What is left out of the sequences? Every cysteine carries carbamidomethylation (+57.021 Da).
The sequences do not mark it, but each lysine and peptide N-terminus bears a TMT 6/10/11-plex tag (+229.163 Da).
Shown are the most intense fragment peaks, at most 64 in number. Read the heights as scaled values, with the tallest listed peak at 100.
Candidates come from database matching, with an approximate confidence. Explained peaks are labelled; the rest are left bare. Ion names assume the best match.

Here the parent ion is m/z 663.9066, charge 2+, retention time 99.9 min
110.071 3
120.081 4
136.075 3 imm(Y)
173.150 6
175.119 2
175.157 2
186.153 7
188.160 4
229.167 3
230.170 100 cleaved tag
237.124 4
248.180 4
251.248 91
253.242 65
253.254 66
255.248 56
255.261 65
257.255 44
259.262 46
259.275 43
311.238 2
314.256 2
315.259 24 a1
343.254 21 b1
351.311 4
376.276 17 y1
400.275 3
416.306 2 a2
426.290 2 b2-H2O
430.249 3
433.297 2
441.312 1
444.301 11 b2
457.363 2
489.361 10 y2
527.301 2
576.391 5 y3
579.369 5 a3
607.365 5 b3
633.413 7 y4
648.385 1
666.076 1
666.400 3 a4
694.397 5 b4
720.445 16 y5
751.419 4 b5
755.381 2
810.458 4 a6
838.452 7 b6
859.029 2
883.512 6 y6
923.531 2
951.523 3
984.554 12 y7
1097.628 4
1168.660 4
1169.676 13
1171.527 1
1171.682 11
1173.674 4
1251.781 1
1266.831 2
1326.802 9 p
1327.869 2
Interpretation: ITYSGSLK (99%)
Modifications: only the fixed ones
Chemical formula: C55[13C]8H105N11[15N]2O17
Calculated monoisotopic mass: 1325.7960 Da
Mass error: +2.0 ppm
Intensity explained: 32%
Backbone bonds with an ion: 7 of 7
Protein's organism: Mytilus galloprovincialis
Observed mass: 1325.799 Da
Residues whose order the peaks leave open: none

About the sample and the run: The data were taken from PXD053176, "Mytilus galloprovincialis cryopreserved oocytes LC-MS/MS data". The sample was sourced from Mytilus galloprovincialis. Recorded for this sample: material: oocytes; multiplexed conditions: seawater control, DMSO 1.5 M, ethylene glycol 1.5 M, each cryoprotectant with flash freezing or monitored slow freezing; fraction: 6. The proteins underwent trypsin digestion. The spectra were recorded on LTQ Orbitrap Elite.